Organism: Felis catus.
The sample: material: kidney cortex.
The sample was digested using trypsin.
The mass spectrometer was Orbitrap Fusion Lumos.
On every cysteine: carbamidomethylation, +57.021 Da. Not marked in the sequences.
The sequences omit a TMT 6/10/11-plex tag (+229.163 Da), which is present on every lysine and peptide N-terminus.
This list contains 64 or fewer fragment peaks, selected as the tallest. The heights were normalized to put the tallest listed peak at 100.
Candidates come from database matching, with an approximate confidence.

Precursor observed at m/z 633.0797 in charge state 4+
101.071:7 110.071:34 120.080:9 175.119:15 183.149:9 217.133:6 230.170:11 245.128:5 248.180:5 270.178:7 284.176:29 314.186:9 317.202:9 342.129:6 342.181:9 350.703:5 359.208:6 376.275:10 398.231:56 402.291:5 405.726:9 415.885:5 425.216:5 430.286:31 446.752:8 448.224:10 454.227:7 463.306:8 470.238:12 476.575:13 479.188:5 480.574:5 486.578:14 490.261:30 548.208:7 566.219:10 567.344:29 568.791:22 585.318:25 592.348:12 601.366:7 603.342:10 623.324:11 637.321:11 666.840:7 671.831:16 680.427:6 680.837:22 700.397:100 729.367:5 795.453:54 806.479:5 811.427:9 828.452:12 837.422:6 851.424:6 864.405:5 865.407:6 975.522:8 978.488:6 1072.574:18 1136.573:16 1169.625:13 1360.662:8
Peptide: SLHLDPEDHSPPFQPISVER
Assignment confidence: almost certain, 99%
Elemental formula: C110[13C]4H174N29[15N]O35
Mass error: +1.4 ppm
Bond coverage: 16 of 19
Taxon: Felis catus
Explained peaks: y1 at 175.119, y4 at 490.261, y5 at 603.342, y6 at 700.397, y6++ at 350.703, y7 at 828.452, y8 at 975.522, y9 at 1072.574, y10 at 1169.625, y10++ at 585.318, b1 at 317.202, b2 at 430.286, b3 at 567.344, b3++ at 284.176, b4 at 680.427, b5 at 795.453, b5++ at 398.231, b6++ at 446.752, b8 at 1136.573, b8++ at 568.791, b9++ at 637.321, b9+++ at 425.216, b10 at 1360.662, b10++ at 680.837, b10+++ at 454.227, b11++ at 729.367, b11+++ at 486.578, b13++ at 851.424, y7-NH3 at 811.427, y7-H2O++ at 405.726, b10-H2O++ at 671.831, a2 at 402.291, int. PF-CO at 217.133, int. PF at 245.128, int. DPE at 342.129, int. PPF at 342.181, int. PPFQ at 470.238, int. PEDH at 479.188, int. PEDHS at 566.219, immonium Q at 101.071, immonium H at 110.071, immonium F at 120.080, cleaved tag at 230.170